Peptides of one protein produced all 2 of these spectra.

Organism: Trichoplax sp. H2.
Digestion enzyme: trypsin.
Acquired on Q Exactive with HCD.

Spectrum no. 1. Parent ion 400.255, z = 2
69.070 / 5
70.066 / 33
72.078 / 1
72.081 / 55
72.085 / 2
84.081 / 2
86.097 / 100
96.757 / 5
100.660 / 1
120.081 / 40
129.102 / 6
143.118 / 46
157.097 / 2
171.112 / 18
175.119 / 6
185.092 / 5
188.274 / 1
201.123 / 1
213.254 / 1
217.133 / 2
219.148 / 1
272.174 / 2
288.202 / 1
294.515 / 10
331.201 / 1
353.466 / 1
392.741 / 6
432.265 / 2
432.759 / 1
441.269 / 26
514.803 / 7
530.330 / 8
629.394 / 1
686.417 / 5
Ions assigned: 175.119 is y1 +R, 288.202 is y2 +I, 530.330 is y4 +EI, 629.394 is y5 +V, 686.417 is y6 +G, 171.112 is b2 +IG, 143.118 is a2, 129.102 is internal GV-CO, 157.097 is internal GV, 72.081 is imm V, 86.097 is imm L/I
Peptide candidates:
1. IGVEIIR	0.95

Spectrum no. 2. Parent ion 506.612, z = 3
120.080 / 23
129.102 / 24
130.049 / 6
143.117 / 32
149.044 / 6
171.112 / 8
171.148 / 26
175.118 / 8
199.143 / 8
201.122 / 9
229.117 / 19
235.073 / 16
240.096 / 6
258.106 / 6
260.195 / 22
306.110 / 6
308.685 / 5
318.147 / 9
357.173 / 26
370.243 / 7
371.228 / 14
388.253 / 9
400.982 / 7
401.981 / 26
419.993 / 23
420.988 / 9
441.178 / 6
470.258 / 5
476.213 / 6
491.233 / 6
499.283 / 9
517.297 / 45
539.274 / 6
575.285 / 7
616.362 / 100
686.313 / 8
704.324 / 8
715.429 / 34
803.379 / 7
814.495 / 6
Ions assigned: 260.195 is y2 +LK, 388.253 is y3 +Q, 517.297 is y4 +E, 616.362 is y5 +V, 308.685 is y5(2+), 715.429 is y6 +V, 814.495 is y7 +V, 171.112 is b2 +GI, 318.147 is b3 +M(ox), 476.213 is b5 +SA, 575.285 is b6 +V, 704.324 is b7 +E, 129.102 is y1-H2O, 370.243 is y3-H2O, 371.228 is y3-NH3, 499.283 is y4-H2O, 686.313 is b7-H2O, 143.117 is a2, 171.148 is internal VV-CO, 199.143 is internal VV, 201.122 is internal VE-CO, 229.117 is internal VE, 235.073 is internal M(ox)S, 240.096 is internal EQ-H2O, 258.106 is internal EQ, 306.110 is internal M(ox)SA, 357.173 is internal VEQ, 470.258 is internal VEQL
Peptide candidates:
1. GIM(ox)SAVEVVVEQLK	0.99

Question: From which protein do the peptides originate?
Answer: Heat shock protein 60 (TRIADDRAFT_54071, B3RR11, Trichoplax adhaerens).

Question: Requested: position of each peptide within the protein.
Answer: GIMSAVEVVVEQLK (144-157), IGVEIIR (464-470).

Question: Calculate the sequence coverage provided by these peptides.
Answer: 4% of the sequence (21 out of 578 residues).